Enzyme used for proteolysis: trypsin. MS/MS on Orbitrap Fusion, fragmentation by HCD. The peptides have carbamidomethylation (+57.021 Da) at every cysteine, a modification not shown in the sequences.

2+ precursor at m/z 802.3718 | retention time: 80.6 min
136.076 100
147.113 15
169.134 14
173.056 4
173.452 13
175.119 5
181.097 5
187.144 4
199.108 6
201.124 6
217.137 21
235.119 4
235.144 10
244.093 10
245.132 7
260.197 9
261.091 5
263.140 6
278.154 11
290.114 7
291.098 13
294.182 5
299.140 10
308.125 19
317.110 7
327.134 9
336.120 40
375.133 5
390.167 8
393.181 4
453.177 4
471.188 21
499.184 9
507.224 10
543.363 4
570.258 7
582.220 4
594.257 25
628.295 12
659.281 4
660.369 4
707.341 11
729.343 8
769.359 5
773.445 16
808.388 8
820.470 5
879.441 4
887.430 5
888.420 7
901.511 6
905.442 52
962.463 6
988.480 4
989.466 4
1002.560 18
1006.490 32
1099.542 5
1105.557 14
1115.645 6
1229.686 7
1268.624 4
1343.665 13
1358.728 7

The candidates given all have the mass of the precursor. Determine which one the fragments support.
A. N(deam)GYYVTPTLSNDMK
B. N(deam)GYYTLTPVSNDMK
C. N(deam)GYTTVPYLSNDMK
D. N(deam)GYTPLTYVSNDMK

Candidate A: N(deam)GYYVTPTLSNDMK. In terms of matched b and y ions, the counts are 14 for A, 10 for B, 9 for C and 8 for D.

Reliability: 0.98
Ion assignments:
- 136.076: imm Y
- 147.113: y(1)
- 173.056: b(2)
- 181.097: int. TP-H2O
- 199.108: int. TP
- 201.124: int. VT
- 235.144: int. YV-CO
- 263.140: int. YV
- 278.154: y(2)
- 299.140: int. YY-CO
- 308.125: a(3)
- 317.110: int. SND
- 327.134: int. YY
- 336.120: b(3)
- 393.181: y(3)
- 471.188: a(4)
- 499.184: b(4)
- 507.224: y(4)
- 594.257: y(5)
- 628.295: int. PTLSND
- 707.341: y(6)
- 808.388: y(7)
- 887.430: y(8)-H2O
- 888.420: y(8)-NH3
- 905.442: y(8)
- 988.480: y(9)-H2O
- 989.466: y(9)-NH3
- 1006.490: y(9)
- 1105.557: y(10)
- 1268.624: y(11)